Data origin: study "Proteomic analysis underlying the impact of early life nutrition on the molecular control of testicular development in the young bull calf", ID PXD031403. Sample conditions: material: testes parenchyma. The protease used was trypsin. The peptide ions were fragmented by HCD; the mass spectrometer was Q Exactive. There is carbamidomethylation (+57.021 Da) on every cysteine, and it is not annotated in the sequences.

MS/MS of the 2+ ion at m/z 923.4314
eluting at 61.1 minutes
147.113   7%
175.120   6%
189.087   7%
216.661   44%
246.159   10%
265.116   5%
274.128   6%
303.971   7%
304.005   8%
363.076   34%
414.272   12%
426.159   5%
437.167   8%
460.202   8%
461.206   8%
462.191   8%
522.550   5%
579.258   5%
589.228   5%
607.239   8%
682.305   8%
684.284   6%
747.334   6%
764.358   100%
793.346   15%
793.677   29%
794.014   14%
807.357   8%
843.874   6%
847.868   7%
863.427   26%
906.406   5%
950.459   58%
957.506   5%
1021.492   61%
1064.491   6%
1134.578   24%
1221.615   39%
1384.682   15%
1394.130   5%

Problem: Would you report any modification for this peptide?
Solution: No.

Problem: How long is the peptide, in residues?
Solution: 17 residues in total.

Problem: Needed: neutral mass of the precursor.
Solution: The expression (m/z − 1.00728) × 2 evaluates to 1844.848 Da.

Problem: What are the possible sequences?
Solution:
1) STSGEYSLASVPEYEAR | confident

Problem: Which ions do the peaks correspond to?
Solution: 175.120 is y(1); 246.159 is y(2); 764.358 is y(6); 863.427 is y(7); 950.459 is y(8); 1021.492 is y(9); 1134.578 is y(10); 1221.615 is y(11); 1384.682 is y(12); 189.087 is b(2); 462.191 is b(5); 747.334 is y(6)-NH3; 607.239 is b(6)-H2O; 807.357 is b(8)-H2O; 1064.491 is b(11)-H2O; 437.167 is SGEY internal

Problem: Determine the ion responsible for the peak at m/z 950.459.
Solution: The signal at m/z 950.459 corresponds to y(8), namely the last 8 residues (SVPEYEAR), charge 1+.

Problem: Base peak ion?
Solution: Assignment for m/z 764.358: y(6), i.e. the last 6 residues (PEYEAR), charge 1+.

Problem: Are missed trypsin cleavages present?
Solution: Zero.

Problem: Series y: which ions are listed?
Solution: y1, y2, y6, y7, y8, y9, y10, y11 and y12.